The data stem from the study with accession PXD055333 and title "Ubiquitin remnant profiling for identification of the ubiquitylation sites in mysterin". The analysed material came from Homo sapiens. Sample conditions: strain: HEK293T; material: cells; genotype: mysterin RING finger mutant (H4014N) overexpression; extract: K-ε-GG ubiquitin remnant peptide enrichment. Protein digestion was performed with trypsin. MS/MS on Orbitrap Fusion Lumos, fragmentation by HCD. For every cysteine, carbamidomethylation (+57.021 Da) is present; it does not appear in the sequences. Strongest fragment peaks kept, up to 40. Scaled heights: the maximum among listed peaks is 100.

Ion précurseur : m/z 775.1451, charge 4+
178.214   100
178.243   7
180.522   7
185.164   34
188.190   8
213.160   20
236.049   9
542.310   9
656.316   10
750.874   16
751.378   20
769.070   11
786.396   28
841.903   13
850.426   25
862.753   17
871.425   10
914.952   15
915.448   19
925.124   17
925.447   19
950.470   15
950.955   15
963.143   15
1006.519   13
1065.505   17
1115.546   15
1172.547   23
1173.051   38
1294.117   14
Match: VILWK(+114.04)DVTEAEQAEEQARQEEQVVR, 90%
Modified residues: a diglycine remnant of ubiquitin on K5
Monoisotopic mass: 3096.5476 Da
Precursor mass error: +1.2 ppm
Intensity explained: 53%
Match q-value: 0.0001
Taxon: Homo sapiens
Precursor neutral mass: 3096.551 Da
Fragment assignments:
185.164 a2
213.160 b2
542.310 internal LWK(+114.04)
750.874 y12^2+
751.378 y12^2+ M+1
786.396 y13^2+
841.903 y14-NH3^2+
850.426 y14^2+
862.753 y21^3+
914.952 y15^2+
915.448 y15^2+ M+1
950.470 y16^2+
1065.505 y18^2+
1172.547 y20^2+
1173.051 y20^2+ M+1